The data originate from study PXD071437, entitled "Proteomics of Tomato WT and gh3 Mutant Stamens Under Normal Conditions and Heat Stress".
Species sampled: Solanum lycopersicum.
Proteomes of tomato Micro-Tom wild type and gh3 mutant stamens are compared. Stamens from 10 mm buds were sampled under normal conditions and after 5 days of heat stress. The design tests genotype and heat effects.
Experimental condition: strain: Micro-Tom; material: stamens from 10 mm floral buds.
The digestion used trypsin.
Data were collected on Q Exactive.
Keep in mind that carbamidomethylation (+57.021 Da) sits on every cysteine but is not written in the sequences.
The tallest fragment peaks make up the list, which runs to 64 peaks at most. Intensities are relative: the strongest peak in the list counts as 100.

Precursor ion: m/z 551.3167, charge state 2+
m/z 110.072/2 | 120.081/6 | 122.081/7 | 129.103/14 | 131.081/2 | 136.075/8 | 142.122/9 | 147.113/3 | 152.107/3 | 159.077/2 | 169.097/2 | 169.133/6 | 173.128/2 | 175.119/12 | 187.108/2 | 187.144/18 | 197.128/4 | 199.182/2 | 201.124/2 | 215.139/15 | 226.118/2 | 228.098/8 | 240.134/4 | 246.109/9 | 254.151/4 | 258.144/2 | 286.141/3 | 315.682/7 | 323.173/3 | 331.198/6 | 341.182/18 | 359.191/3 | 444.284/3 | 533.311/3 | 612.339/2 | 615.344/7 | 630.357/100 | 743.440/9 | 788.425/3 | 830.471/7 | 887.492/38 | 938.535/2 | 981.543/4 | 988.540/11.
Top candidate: LTGSIPSTIGR
ID confidence: confident, 99%
Precursor mass error: -0.1 ppm; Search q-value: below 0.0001; Residues whose order the peaks leave open: P6-G10
Peak assignments:
175.12  y1
630.36  y6
315.68  y6 2+
743.44  y7
830.47  y8
887.49  y9
988.54  y10
215.14  b2
359.19  b4
197.13  b2-H2O
254.15  b3-H2O
341.18  b4-H2O
187.14  a2
331.20  a4
131.08  internal TG-CO
159.08  internal TG
173.13  internal SI-CO
201.12  internal SI
228.10  internal TGS-H2O
240.13  internal GSI-H2O
246.11  internal TGS
258.14  internal GSI
286.14  internal PST